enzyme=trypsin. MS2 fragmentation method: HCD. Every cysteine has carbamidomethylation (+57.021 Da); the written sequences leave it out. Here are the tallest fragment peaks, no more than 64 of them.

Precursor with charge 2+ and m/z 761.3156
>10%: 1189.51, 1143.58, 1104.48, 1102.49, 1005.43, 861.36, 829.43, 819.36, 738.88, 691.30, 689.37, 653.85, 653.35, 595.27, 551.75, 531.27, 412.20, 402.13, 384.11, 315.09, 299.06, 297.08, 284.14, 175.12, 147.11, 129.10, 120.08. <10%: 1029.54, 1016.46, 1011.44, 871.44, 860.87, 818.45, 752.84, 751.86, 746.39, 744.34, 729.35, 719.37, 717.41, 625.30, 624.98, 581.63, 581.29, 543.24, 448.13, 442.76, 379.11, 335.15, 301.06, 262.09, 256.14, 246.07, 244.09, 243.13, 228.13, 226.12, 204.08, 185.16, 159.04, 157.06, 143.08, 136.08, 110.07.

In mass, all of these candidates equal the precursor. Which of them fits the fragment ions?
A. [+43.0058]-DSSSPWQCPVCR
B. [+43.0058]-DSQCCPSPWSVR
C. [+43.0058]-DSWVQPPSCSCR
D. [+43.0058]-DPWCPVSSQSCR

Answer: A

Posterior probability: 99%
Ion assignments:
- 159.04: b1+
- 175.12: y1+
- 246.07: b2+
- 256.14: int PW-CO
- 284.14: int PW
- 315.09: b3-H2O+
- 335.15: y2+
- 402.13: b4-H2O+
- 412.20: int PWQ
- 531.27: y4+
- 543.24: y8-NH3++
- 551.75: y8++
- 595.27: y9++
- 691.30: y5+
- 819.36: y6+
- 1005.43: y7+
- 1102.49: y8+
- 1189.51: y9+